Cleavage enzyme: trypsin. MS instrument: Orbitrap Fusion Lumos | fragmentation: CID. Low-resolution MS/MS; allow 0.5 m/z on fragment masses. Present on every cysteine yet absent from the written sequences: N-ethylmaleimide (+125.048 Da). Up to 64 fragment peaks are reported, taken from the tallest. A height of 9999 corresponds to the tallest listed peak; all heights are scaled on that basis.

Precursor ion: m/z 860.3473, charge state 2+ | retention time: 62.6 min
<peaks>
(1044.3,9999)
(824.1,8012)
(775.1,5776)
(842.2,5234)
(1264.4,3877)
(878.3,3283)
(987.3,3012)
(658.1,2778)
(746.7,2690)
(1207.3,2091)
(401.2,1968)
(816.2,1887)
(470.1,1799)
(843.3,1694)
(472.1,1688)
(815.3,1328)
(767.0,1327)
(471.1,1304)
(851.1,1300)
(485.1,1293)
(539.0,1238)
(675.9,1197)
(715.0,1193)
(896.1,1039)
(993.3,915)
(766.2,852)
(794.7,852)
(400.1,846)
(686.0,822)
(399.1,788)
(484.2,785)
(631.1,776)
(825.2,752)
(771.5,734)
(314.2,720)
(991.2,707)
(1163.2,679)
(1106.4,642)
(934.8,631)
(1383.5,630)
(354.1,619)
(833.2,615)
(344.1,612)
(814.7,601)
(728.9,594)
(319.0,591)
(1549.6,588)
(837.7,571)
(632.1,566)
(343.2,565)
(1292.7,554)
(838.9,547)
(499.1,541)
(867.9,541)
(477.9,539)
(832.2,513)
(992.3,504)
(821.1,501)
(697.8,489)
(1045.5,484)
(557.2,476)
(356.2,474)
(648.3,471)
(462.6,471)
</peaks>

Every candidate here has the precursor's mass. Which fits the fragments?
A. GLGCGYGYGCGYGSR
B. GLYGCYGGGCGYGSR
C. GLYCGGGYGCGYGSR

Option A. The number of matched b and y ions is 14 for A, 10 for B and 11 for C.

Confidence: 0.99
Annotation:
| m/z | ion |
|---|---|
| 319.0 | y3 |
| 485.1 | a5 or y8-H2O^2 |
| 539.0 | y5 |
| 648.3 | a6 |
| 658.1 | b6-H2O |
| 675.9 | b6 |
| 715.0 | b7-H2O |
| 746.7 | y12^2 |
| 766.2 | y13-H2O^2 |
| 767.0 | y6 |
| 775.1 | y13^2 |
| 824.1 | y7 |
| 825.2 | y7+i |
| 851.1 | precursor-H2O^2 |
| 878.3 | b8-H2O |
| 896.1 | b8 |
| 987.3 | y8 |
| 1044.3 | y9 |
| 1045.5 | y9+i |
| 1163.2 | b10-H2O |
| 1207.3 | y10 |
| 1264.4 | y11 |
| 1383.5 | b12-H2O |
| 1549.6 | y13 |